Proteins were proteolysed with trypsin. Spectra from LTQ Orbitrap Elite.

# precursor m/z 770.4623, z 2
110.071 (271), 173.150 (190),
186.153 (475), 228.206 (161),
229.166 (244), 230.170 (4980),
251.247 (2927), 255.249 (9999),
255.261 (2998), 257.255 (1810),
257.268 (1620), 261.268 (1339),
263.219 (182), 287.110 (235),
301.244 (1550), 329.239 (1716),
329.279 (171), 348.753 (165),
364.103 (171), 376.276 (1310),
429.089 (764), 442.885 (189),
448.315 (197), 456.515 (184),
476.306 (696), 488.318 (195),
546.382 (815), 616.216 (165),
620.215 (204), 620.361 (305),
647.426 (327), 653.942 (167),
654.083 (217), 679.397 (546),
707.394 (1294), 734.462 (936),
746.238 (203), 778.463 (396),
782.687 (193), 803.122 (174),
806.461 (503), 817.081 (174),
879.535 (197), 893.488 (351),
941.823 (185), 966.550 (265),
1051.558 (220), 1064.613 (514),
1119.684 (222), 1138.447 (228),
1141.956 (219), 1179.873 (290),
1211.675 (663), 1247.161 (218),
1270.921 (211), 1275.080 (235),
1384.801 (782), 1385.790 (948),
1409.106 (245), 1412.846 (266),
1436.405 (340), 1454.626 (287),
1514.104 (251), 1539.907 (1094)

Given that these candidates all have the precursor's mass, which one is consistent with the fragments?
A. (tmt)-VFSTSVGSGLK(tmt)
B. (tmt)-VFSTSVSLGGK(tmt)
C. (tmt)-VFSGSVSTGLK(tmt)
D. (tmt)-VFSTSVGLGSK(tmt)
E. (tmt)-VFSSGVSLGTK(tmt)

C. For the b and y ions, the match counts are 7 for A, 5 for B, 13 for C, 5 for D and 10 for E.

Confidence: 99%
Ion assignments:
  230.170 cleaved tag
  301.244 a(1)
  329.239 b(1)
  376.276 y(1)
  448.315 a(2)
  476.306 b(2)
  546.382 y(3)
  620.361 b(4)
  647.426 y(4)
  679.397 a(5)
  707.394 b(5)
  734.462 y(5)
  778.463 a(6)
  806.461 b(6)
  893.488 b(7)
  1051.558 b(9)
  1064.613 y(9)
  1211.675 y(10)
  1539.907 prec